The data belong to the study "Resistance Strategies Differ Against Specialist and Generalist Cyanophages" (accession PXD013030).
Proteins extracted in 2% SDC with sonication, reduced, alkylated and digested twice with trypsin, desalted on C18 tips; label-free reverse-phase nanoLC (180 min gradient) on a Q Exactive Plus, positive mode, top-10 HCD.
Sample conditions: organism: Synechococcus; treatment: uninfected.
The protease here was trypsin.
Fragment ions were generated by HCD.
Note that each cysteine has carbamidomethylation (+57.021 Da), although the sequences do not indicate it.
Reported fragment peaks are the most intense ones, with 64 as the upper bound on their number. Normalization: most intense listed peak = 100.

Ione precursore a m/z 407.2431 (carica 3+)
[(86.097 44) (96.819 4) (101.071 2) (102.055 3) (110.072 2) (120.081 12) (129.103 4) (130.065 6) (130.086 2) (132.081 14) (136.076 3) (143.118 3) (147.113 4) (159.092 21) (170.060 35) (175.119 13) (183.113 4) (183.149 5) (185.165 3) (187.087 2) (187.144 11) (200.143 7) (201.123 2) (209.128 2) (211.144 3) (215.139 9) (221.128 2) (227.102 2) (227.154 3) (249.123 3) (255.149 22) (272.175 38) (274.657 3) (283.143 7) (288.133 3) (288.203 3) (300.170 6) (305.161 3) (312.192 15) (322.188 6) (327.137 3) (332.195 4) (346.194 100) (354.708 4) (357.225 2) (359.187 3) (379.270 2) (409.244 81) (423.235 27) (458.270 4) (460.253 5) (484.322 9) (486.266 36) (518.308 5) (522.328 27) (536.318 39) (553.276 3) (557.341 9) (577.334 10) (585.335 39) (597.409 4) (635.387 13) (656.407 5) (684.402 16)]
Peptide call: RLSEVVLTFR (99%)
Mods: none | Molecular formula: C55H94N16O15 | Monoisotopic mass: 1218.7085 Da | Precursor mass error: -0.8 ppm | Explained intensity: 35% | Cleavages seen: 7 of 9 | Precursor neutral mass: 1218.707 Da | Order not fixed by the main ion series: R1-S3
Interpreted peaks: y1 +R = 175.119, y2 +F = 322.188, y3 +T = 423.235, y4 +L = 536.318, y5 +V = 635.387, b3 +RLS = 357.225, b4 +E = 486.266, b5 +V = 585.335, b6 +V = 684.402, y2-NH3 = 305.161, y4-H2O = 518.308, a4 = 458.270, a5 = 557.341, a6 = 656.407, L/I immonium = 86.097, E immonium = 102.055, F immonium = 120.081